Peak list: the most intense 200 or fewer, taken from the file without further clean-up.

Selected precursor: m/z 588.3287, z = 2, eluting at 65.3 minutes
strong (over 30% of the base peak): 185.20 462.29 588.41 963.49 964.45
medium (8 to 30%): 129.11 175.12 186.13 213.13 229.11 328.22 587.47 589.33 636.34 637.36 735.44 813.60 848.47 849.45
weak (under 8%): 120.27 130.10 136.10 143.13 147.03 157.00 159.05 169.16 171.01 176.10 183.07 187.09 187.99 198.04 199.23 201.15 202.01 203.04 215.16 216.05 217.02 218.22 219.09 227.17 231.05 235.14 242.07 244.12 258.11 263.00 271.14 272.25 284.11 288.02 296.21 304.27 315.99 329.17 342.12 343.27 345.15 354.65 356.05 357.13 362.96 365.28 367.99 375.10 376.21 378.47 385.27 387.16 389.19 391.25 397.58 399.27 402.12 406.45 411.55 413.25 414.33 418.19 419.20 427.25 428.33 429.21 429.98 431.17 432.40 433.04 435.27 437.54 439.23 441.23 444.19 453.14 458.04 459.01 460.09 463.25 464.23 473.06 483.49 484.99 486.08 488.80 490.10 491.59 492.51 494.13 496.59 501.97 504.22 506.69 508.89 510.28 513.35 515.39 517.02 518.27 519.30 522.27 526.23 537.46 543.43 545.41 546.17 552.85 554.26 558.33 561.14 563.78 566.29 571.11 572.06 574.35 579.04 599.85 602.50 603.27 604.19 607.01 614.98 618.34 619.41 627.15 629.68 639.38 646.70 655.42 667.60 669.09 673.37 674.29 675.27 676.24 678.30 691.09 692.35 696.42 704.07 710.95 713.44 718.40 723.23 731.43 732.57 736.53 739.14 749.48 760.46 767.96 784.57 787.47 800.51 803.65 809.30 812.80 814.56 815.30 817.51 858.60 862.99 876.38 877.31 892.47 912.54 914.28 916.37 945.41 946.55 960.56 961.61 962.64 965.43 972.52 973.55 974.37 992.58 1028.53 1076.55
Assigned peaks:
- y1-H2O, 129.11
- y1, 147.03
- a2, 185.20
- y2-NH3, 201.15
- b2, 213.13
- b3, 328.22
- y3, 365.28
- a4, 413.25
- b4, 441.23
- y4, 462.29
- y4 iso1, 463.25
- y5, 636.34
- y5 iso1, 637.36
- b6-H2O, 696.42
- y6, 735.44
- y6 iso1, 736.53
- y7, 848.47
- y7 iso1, 849.45
- y8-H2O, 945.41
- y8, 963.49
- y8 iso1, 964.45
- y9, 1076.55
Sequence: VIDLVC(+71.04)PFAK [probable]
Modified residues: propionamide on C6 | Mass error: +0.7 ppm | Cleavages seen: 8 of 9 | Order not shown by the fragments: F8-A9

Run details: The peptides come from proteins digested with trypsin. Run on Orbitrap Fusion, fragmented with HCD. MS2 resolution: low (0.5 m/z tolerance).